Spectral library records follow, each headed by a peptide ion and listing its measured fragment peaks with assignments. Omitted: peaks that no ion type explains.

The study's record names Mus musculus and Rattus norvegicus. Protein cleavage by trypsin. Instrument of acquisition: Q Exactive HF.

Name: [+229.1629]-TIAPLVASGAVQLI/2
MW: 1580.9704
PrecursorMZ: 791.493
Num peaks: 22
132.101 5 y1
171.112 6 int. VA
183.149 5 int. PL-CO
198.086 6 int. ASG-H2O
211.143 4 int. PL
216.096 11 int. ASG
228.133 13 int. VQ
230.169 42 intact tag
242.148 5 int. QL
303.220 6 a1
331.215 31 b1
416.305 14 a2
426.288 4 b2-H2O
444.299 42 b2
515.336 100 b3
612.389 10 b4
697.478 14 a5
725.472 95 b5
824.539 45 b6
895.579 18 b7
982.613 5 b8
1110.666 22 b10
ID confidence: probable

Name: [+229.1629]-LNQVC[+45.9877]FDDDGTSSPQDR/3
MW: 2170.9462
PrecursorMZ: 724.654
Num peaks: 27
120.080 67 F immonium
158.091 14 y1-NH3
175.118 57 y1
226.117 18 int. PQ
230.169 74 intact tag
231.059 7 int. DD
269.075 21 int. C[+45.9877]F-CO
297.070 7 int. C[+45.9877]F
315.257 14 a1
341.143 7 int. PQD
343.252 31 b1
429.300 7 a2
457.294 55 b2
498.227 14 y4-NH3
515.254 39 y4
557.359 39 a3
585.352 100 b3
602.286 32 y5
656.425 14 a4
684.420 79 b4
689.317 50 y6
833.415 51 b5
847.387 29 y8
962.411 14 y9
1077.439 6 y10
1192.465 8 y11
1210.545 6 b8
ID confidence: secure

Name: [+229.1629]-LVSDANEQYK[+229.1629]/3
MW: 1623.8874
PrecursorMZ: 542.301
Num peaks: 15
136.075 30 Y immonium
230.169 100 intact tag
315.257 19 a1
343.252 37 b1
376.273 92 y1
442.320 22 b2
511.341 7 b3-H2O
529.351 10 b3
539.336 59 y2
644.377 66 b4
650.366 12 y3-NH3
667.393 14 y3
715.413 22 b5
829.455 21 b6
958.497 6 b7
ID confidence: secure